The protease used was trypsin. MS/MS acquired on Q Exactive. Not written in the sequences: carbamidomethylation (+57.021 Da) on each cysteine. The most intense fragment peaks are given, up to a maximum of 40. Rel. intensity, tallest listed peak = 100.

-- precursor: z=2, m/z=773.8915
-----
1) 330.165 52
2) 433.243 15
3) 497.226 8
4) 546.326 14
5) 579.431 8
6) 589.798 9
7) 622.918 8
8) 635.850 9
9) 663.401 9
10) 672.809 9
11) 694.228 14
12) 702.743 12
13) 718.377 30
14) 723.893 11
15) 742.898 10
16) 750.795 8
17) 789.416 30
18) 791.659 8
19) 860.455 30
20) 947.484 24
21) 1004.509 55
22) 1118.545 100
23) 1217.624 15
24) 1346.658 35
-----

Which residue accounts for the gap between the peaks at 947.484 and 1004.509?
The two peaks differ by 57.025; this matches glycine (G), residue mass 57.021.

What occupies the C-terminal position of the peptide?
K = lysine.

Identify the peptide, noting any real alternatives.
TVEVNGSAAGDLTQGK
Estimated confidence: secure
Close rivals: none

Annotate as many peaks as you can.
ion	m/z
y(4)	433.243
y(5)	546.326
y(7)	718.377
y(8)	789.416
y(9)	860.455
y(10)	947.484
y(11)	1004.509
y(12)	1118.545
y(13)	1217.624
y(14)	1346.658
b(3)	330.165

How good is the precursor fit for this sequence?
The calculated m/z is 773.8890, so the error is +3.2 ppm.

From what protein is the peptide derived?
Mediator of RNA polymerase II transcription subunit 14 (MED14, Q9SR02), residues 1652 to 1667; the same sequence is also encoded elsewhere (other genes: 1).

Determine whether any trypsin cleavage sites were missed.
There are none.